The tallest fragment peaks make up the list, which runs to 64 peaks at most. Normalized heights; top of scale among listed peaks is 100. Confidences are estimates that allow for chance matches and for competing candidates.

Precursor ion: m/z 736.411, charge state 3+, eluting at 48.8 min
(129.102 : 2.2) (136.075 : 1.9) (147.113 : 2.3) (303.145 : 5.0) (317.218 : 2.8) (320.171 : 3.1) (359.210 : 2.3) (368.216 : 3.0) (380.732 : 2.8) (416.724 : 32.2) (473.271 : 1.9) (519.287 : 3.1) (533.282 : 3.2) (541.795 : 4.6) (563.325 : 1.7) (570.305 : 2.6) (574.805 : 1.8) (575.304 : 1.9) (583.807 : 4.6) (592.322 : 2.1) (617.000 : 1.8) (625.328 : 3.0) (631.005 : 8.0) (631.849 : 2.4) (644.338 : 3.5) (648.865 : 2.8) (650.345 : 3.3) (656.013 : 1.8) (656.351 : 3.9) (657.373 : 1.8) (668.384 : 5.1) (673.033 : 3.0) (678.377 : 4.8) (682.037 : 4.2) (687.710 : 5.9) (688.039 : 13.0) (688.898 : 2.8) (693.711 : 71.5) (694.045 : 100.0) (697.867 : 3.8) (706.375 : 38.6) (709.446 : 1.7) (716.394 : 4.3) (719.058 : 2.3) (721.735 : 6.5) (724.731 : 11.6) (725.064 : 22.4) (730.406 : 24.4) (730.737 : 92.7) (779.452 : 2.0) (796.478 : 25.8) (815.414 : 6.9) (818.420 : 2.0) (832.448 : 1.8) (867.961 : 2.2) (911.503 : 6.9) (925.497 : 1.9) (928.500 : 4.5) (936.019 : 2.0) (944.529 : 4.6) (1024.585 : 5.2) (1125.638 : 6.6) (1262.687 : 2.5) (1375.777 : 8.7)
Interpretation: YRQLRDLHTLDSHVRGIK
Conf.: 99%
Modifications: none
Chemical formula: C96H159N33O27
Calculated mass: 2206.2083 Da
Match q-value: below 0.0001
Stretches of unproven order: Y1-R2, Q3-R5, G16-I17
Assigned peaks: {"129.102": "y1-H2O", "136.075": "Imm-Y", "147.113": "y1", "303.145": "b2-NH3", "317.218": "y3", "320.171": "b2", "359.210": "b5++", "416.724": "b6++", "473.271": "b7++", "533.282": "b8-NH3++", "541.795": "b8++", "563.325": "y10++", "583.807": "b9-NH3++", "592.322": "b9++", "631.849": "y11++", "648.865": "b10++", "697.867": "b11-NH3++", "706.375": "b11++", "709.446": "y6", "730.406": "precursor-H2O+++", "730.737": "precursor-NH3+++", "779.452": "y7-NH3", "796.478": "y7", "815.414": "b6-NH3", "818.420": "b13++", "832.448": "b6", "867.961": "b14++", "911.503": "y8", "928.500": "b7-NH3", "936.019": "y16-NH3++", "944.529": "y16++", "1024.585": "y9", "1125.638": "y10", "1262.687": "y11", "1375.777": "y12"}

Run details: Digestion enzyme: trypsin. Instrument used: Orbitrap Exploris 480. Fragmentation used: HCD.